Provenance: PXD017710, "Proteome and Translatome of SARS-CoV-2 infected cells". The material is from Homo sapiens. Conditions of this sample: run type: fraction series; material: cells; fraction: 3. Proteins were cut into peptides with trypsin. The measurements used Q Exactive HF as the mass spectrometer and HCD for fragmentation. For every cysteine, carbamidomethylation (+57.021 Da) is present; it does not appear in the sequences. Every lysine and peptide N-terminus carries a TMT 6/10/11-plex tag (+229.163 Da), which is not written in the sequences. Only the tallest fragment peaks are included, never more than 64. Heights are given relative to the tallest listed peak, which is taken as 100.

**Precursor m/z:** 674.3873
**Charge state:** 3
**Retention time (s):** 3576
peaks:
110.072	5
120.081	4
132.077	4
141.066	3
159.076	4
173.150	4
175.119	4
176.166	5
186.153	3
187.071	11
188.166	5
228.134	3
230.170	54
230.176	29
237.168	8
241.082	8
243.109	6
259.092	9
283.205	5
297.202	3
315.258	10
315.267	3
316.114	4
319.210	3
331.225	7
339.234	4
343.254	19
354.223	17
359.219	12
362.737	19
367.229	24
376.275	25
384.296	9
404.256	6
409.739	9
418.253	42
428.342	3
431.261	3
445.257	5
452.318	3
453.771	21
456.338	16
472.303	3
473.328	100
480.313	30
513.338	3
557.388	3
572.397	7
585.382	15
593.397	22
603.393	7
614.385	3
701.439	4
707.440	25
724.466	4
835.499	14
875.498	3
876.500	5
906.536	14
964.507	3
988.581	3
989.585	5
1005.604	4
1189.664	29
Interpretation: HLLNQAVGEEEVPK [99%]
PTMs: only the fixed ones | Monoisotopic mass: 2020.1359 Da | Precursor mass error: +2.1 ppm | Share of listed intensity explained: 65% | Backbone bonds with an ion: 11 of 13 | Source protein: Nuclear speckle splicing regulatory protein 1 (NSRP1, Q9H0G5) | Protein positions: 186-199 | Observed mass: 2020.140 Da | Residues the ladder does not order: G8-E10
What each peak is: H immonium 110.072, int(GE-28) 159.076, int(GE) 187.071, int(LN) 228.134, tag ion 230.170, y2^2+ 237.168, int(EE-18) 241.082, int(NQ) 243.109, int(EE) 259.092, b3^2+ 297.202, int(GEE) 316.114, a1 339.234, b4^2+ 354.223, b1 367.229, y1 376.275, b5-17^2+ 409.739, b5^2+ 418.253, b6-17^2+ 445.257, a2 452.318, b6^2+ 453.771, y2 473.328, b2 480.313, y3 572.397, b3 593.397, y4 701.439, b4 707.440, b5 835.499, b6 906.536, b7-17 988.581, b7 1005.604